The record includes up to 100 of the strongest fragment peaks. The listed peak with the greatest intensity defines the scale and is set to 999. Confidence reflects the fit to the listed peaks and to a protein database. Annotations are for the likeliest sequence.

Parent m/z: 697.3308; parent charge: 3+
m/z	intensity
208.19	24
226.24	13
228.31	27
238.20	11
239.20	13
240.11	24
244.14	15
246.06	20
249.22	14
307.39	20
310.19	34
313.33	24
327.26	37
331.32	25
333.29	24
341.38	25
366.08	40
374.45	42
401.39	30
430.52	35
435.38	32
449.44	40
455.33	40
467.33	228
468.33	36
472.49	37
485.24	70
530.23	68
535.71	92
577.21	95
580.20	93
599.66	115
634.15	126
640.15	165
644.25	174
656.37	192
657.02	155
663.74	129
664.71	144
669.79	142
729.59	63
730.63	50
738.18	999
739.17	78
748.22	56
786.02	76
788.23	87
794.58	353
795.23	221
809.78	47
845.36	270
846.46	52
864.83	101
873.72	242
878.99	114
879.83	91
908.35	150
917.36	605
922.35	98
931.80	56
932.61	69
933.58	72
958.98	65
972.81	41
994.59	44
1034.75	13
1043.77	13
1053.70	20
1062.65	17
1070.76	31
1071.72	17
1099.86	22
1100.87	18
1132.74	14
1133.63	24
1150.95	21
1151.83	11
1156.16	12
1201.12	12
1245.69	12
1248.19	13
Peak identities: 333.29 (y2+) | 933.58 (y7+) | 467.33 (y7++) | 535.71 (y8++) | 599.66 (y9++) | 656.37 (y10++) | 738.18 (y11++) | 794.58 (y12++) | 873.72 (y14++) | 917.36 (y15++) | 240.11 (b2-H2O+) | 485.24 (b5-H2O+) | 663.74 (b12-H2O++ or b12-NH3++) | 845.36 (y6-NH3+ or y13++)
Leading candidate: EQSGTIYLQHADEERE[+57.0215]K
Conf.: uncertain
Could also be: EQSGTIYLQHADE[+57.0215]EREK (outside chance); EQSGTIYLQHADEE[+57.0215]REK (outside chance)
Positional isomers that this scan does not fully resolve.
Measured neutral mass: 2088.971 Da

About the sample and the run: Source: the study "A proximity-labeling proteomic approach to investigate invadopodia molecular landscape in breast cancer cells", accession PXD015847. The biological source of the sample is Homo sapiens. Sample details: strain: MDA-MB-231; material: cells; extract: avidin pulldown of biotinylated proteins. Digestion was done with trypsin. Acquisition instrument: LTQ Orbitrap Velos. Fragments were measured at unit resolution, so match them within 0.5 m/z.